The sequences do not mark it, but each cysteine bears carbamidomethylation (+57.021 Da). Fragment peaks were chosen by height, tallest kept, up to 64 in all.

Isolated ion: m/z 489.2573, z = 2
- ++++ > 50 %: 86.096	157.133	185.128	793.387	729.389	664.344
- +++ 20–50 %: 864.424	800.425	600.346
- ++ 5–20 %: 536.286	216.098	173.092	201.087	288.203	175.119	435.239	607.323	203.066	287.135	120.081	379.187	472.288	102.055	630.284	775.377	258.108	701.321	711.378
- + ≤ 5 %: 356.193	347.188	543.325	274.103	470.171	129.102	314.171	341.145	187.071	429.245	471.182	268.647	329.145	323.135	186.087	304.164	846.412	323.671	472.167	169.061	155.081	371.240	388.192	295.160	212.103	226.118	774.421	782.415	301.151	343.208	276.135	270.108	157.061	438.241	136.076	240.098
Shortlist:
1. IAEGATM[Oxidation]IR 99%
Modified residues: oxidation on M7
Elemental formula: C40H72N12O14S
Precursor mass error: -1.1 ppm
Intensity explained: 84%
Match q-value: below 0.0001
Protein match: Pyridoxal 5'-phosphate synthase subunit PdxS (pdxS, A0A0S3UJQ7)
Observed mass: 976.500 Da
Residues the ladder does not order: none
Ion assignments: y1 at 175.119, y2 at 288.203, y3 at 435.239, y4 at 536.286, y4²⁺ at 268.647, y5 at 607.323, y5²⁺ at 304.164, y6 at 664.344, y7 at 793.387, y8 at 864.424, b2 at 185.128, b3 at 314.171, y3-CH4SO at 371.240, y4-CH4SO at 472.288, y5-CH4SO at 543.325, y5-H2O²⁺ at 295.160, y6-CH4SO at 600.346, y6-H2O²⁺ at 323.671, y7-CH4SO at 729.389, y7-H2O at 775.377, y7-H2O²⁺ at 388.192, y8-CH4SO at 800.425, y8-H2O at 846.412, a2 at 157.133, int. AT-H2O at 155.081, int. EG-H2O at 169.061, int. AT at 173.092, int. EG at 187.071, int. AE at 201.087, int. AEG-H2O at 240.098, int. AEG at 258.108, int. AEGA at 329.145, immonium L/I at 86.096, immonium E at 102.055

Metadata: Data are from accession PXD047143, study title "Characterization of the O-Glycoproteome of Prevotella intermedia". Sample: Prevotella intermedia ATCC 25611 = DSM 20706. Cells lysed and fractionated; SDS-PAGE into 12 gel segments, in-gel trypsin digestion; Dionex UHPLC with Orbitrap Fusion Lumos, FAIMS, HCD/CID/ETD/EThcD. Recorded for this sample: strain: ATCC 25611. The digesting enzyme was trypsin. These spectra were measured on Orbitrap Fusion Lumos.